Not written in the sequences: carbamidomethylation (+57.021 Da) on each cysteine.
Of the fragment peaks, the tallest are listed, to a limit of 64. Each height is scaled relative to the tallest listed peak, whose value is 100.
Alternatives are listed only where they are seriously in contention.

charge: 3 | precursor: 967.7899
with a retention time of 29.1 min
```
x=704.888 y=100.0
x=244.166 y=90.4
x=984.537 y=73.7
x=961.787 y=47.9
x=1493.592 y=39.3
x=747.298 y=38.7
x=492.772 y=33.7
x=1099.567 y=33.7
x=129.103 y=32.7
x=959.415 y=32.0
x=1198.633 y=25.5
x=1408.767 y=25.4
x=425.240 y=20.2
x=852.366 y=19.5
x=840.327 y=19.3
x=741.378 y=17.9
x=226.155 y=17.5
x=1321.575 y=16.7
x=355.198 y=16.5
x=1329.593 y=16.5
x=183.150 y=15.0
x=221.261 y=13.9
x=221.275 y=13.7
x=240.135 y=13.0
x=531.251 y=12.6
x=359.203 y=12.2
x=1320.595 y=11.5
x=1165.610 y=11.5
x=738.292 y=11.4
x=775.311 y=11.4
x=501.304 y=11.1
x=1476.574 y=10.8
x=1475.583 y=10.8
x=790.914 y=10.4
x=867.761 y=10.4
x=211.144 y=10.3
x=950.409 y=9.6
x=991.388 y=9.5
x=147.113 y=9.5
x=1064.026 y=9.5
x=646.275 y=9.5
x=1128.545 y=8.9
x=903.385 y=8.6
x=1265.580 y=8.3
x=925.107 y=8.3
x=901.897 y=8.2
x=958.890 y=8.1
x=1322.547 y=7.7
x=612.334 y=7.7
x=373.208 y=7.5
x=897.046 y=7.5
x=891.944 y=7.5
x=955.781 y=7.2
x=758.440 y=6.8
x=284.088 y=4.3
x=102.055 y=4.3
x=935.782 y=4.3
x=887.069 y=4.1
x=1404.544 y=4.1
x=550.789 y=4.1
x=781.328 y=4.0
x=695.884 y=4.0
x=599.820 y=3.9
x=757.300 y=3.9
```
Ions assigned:
| m/z | ion |
|---|---|
| 147.113 | y1 +K |
| 244.166 | y2 +P |
| 373.208 | y3 +E |
| 501.304 | y4 +K |
| 758.440 | y6 +KE |
| 984.537 | y8 +PE |
| 492.772 | y8^2 |
| 1099.567 | y9 +D |
| 1198.633 | y10 +V |
| 599.820 | y10^2 |
| 1408.767 | y12 +PI |
| 704.888 | y12^2 |
| 790.914 | y14^2 +GD |
| 891.944 | y16^2 +SD |
| 1064.026 | y19^2 +SEK |
| 1128.545 | y20^2 +E |
| 646.275 | b6 |
| 775.311 | b7 +E |
| 991.388 | b9 +SE |
| 1493.592 | b14 |
| 747.298 | b14^2 |
| 852.366 | b16^2 +PI |
| 901.897 | b17^2 +V |
| 959.415 | b18^2 +D |
| 1329.593 | b24^2 |
| 129.103 | y1-H2O |
| 226.155 | y2-H2O |
| 355.198 | y3-H2O |
| 612.334 | y5-H2O |
| 695.884 | y12-H2O^2 |
| 284.088 | b3-H2O |
| 757.300 | b7-H2O |
| 1475.583 | b14-H2O |
| 1476.574 | b14-NH3 |
| 738.292 | b14-H2O^2 |
| 950.409 | b18-H2O^2 |
| 1320.595 | b24-H2O^2 |
| 102.055 | a1 |
| 961.787 | prec-H2O^3 |
| 183.150 | internal PI-CO |
| 211.144 | internal PI |
| 425.240 | internal DPIV |
| 741.378 | internal PEKEKE |
Proposed peptide: EGDSEKESEKSDGDPIVDPEKEKEPK
Reliability: very strong, 99%
Mods: none; Chemical formula: C120H193N31O52; Calculated mass: 2900.3411 Da; Error: +2.3 ppm; Share of listed intensity explained: 82%; Cleavages seen: 14 of 25; From protein: SWI/SNF complex subunit SMARCC2 (SMARCC2, Q8TAQ2); Location: 803-828; Organism: Homo sapiens

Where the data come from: The sample under study is from Homo sapiens. Sample conditions: material: bladder tissue; method: LC-MS/MS, Q Exactive HF. The protease here was trypsin. The experiment used HCD for fragmentation.